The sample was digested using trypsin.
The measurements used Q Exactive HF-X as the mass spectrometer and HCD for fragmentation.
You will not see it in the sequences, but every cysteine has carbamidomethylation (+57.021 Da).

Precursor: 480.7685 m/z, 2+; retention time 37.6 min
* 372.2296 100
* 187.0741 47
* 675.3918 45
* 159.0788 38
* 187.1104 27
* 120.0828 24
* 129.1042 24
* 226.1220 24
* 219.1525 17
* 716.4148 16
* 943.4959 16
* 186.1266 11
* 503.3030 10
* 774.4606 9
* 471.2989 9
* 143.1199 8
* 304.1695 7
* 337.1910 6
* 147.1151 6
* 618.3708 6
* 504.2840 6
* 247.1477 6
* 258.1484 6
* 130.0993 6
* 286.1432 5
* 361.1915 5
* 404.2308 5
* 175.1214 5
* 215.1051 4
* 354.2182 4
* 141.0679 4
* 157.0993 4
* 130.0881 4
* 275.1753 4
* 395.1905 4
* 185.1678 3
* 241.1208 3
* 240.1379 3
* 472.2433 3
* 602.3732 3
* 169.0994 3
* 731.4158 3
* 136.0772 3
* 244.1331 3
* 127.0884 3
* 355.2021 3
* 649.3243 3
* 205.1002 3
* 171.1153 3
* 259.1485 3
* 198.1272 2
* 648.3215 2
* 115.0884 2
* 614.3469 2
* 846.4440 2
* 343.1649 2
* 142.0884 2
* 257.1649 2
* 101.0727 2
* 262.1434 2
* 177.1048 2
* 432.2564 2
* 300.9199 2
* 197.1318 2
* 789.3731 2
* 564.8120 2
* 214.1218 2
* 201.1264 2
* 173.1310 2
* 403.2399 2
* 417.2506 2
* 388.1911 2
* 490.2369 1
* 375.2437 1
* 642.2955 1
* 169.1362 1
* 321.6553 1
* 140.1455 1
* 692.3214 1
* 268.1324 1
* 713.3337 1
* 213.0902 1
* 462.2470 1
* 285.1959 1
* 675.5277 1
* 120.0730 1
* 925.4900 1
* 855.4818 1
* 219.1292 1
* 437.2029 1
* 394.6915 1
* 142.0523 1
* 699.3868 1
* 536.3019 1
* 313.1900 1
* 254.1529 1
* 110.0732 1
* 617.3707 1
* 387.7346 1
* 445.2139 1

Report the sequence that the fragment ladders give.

Since the precursor at m/z 480.7685 has charge 2+, its neutral mass is 959.522 Da.

y fragments, read from the C-terminus, starting with one water and one proton (19.018):
y1 147.1151: +128.0973 = K
y2 275.1753: +128.0602 = Q
y3 372.2296: +97.0543 = P
y4 471.2989: +99.0693 = V
y5 618.3708: +147.0719 = F
y6 675.3918: +57.0210 = G
y7 774.4606: +99.0688 = V
Final y -> MH+: 186.07 = a gap that fits W, or A + D, or E + G (order open)

b series, read from the N-terminus, starting from a proton (1.007):
b ion 187.0741: +186.0668 = a gap that fits W, or A + D, or E + G (order open)
b ion 286.1432: +99.0691 = V
b ion 343.1649: +57.0217 = G
b ion 490.2369: +147.0720 = F

Putting the steps together: <186.0668>VGFVPQK. This is not a full sequence.

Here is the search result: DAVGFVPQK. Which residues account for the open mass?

186.0668 = DA (calculated 186.064)
Whole peptide: calculated 959.508 Da, measured 959.522.

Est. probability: 99%
Marked peaks: 101.0727 immonium Q | 120.0828 immonium F | 129.1042 y1-H2O+ | 130.0881 y1-NH3+ | 143.1199 internal AV-CO | 147.1151 y1+ | 157.0993 internal VG | 159.0788 a2+ | 169.1362 internal VP-CO | 171.1153 internal AV | 177.1048 internal GF-CO | 187.0741 b2+ | 197.1318 internal VP | 198.1272 internal PQ-CO | 205.1002 internal GF | 219.1525 internal FV-CO | 226.1220 internal PQ | 247.1477 internal FV | 257.1649 y2-H2O+ | 258.1484 a3+ | 268.1324 b3-H2O+ | 275.1753 y2+ | 286.1432 b3+ | 304.1695 internal VGF | 343.1649 b4+ | 354.2182 y3-H2O+ | 355.2021 y3-NH3+ | 372.2296 y3+ | 387.7346 y7++ | 403.2399 internal VGFV | 471.2989 y4+ | 490.2369 b5+ | 618.3708 y5+ | 675.3918 y6+ | 774.4606 y7+
Looks chimeric with: DVVGKPDNLSIER, 3+, precursor 481.27. Ions: 175.1214 y1+ | 215.1051 b2+ | 417.2506 y3+ | 504.2840 y4+ | 617.3707 y5+ | 731.4158 y6+ | 846.4440 y7+ | 943.4959 y8+